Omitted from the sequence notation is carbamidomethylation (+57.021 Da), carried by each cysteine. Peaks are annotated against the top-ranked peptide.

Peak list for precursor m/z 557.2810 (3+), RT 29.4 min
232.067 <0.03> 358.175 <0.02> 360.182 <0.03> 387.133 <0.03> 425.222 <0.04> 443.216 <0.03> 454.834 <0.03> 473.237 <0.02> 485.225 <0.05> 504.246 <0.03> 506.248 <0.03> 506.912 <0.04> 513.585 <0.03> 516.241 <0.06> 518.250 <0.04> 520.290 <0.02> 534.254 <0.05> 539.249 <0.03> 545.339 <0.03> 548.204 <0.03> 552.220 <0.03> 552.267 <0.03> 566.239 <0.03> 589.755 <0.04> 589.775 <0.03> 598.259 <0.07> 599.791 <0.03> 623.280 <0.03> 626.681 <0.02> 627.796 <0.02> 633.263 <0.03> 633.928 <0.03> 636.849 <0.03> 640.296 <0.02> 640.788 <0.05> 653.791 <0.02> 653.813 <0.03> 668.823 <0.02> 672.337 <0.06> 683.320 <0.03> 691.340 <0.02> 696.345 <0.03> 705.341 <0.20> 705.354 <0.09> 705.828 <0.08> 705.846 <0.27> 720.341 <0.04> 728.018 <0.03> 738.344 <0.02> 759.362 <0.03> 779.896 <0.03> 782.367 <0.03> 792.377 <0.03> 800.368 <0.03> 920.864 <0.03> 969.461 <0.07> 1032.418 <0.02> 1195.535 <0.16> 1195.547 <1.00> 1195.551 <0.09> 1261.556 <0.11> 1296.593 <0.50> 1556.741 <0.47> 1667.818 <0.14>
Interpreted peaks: y7+ = 969.46, y7++ = 485.23, y9+ +PE = 1195.55, y10+ +T = 1296.59, y11++ +I = 705.34, y12+ +F = 1556.74, y9-NH3++ = 589.76, y11-H2O++ = 696.35, int PEC = 387.13, y11++ 13C = 705.85
Leading candidate: LFITPECKNEYQK (prob. 0.90)
Modifications: only the fixed ones | Theoretical neutral mass: 1668.8181 Da | Precursor error: +1.8 ppm | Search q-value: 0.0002 | Residues the ladder does not order: P5-E6, C7-K13

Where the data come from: Sampled organism(s): Chryseobacterium nematophagum. The sample: material: culture supernatant (secreted proteins); genotype: wild type; time: overnight culture; extract: TCA precipitation. The proteins underwent trypsin digestion. The instrument was timsTOF HT.